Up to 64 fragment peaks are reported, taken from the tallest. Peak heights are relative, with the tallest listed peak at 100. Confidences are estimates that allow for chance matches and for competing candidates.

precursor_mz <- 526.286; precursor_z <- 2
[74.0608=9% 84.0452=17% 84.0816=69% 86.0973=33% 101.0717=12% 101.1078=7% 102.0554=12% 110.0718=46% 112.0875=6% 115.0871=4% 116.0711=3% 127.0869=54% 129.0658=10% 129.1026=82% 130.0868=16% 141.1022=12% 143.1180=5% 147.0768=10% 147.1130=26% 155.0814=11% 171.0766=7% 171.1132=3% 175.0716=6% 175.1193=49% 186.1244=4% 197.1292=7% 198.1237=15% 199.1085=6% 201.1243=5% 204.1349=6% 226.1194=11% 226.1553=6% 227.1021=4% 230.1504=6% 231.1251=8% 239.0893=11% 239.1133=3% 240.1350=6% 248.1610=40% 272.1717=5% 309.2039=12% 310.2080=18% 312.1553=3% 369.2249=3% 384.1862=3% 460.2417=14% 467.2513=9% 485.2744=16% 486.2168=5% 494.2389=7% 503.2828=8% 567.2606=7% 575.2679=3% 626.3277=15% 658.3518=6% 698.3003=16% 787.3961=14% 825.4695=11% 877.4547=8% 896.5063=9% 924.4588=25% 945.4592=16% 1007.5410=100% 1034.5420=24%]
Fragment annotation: 175.1193 y1 +R, 626.3277 y5, 199.1085 b2 +TP, 877.4547 b8, 384.1862 y3-NH3, 467.2513 y8-NH3++, 74.0608 a1, 171.1132 a2, 84.0452 imm E-H2O, 101.0717 imm Q, 102.0554 imm E, 112.0875 imm R-NH3
Sequences that fit:
* TPARPQPER, probability 90%
Modifications: none
Monoisotopic mass: 1050.5570 Da
Share of listed intensity explained: 15%
Bond coverage: 3 of 8
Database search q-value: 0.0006
Source protein: H1.10 linker histone (H1f10, A0A991ENW0)
Position in protein: 198-206

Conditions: Source organism: Mus musculus. Conditions of this sample: strain: NOD; material: pancreatic islets. Digestion of the proteins employed trypsin. Acquisition instrument: timsTOF. Charge deconvolution was applied to those fragments whose charge was readable.